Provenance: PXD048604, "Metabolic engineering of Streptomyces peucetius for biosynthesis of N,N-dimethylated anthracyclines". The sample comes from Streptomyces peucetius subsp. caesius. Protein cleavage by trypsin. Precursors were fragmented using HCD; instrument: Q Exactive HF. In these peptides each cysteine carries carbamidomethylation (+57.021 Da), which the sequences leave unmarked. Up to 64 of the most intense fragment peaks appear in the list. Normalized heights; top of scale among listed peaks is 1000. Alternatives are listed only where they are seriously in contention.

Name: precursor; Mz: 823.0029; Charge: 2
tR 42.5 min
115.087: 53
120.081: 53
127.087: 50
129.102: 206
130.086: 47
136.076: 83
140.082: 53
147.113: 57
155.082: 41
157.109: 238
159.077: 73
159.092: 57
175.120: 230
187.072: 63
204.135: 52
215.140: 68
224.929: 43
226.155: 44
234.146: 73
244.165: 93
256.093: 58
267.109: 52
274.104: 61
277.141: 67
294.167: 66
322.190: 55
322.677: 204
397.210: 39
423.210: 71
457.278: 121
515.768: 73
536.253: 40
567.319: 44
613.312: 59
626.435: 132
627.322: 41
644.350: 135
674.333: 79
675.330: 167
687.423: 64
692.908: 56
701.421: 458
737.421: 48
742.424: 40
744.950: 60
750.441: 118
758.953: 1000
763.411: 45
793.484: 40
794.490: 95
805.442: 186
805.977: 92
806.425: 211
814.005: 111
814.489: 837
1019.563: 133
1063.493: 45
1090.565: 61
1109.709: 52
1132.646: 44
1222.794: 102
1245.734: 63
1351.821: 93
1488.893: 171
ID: RHEILQLELLRPK, very high, 99%
Mods: none; Elemental formula: C74H129N23O19; Calculated monoisotopic mass: 1643.9835 Da; Error: +4.7 ppm; Share of listed intensity explained: 38%; Backbone bonds with an ion: 9 of 12; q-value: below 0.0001; Measured neutral mass: 1643.991 Da; Residues the ladder does not order: L5-E8
Marked peaks: y1 147.113, y2 244.165, y5 626.435, y9 1109.709, y10 1222.794, y11 1351.821, y12 1488.893, y12^2 744.950, b2 294.167, b3 423.210, b8 1019.563, b9 1132.646, b10 1245.734, b11^2 701.421, y1-H2O 129.102, y1-NH3 130.086, y2-H2O 226.155, b2-NH3 277.141, b11-NH3^2 692.908, precursor-NH3^2 814.489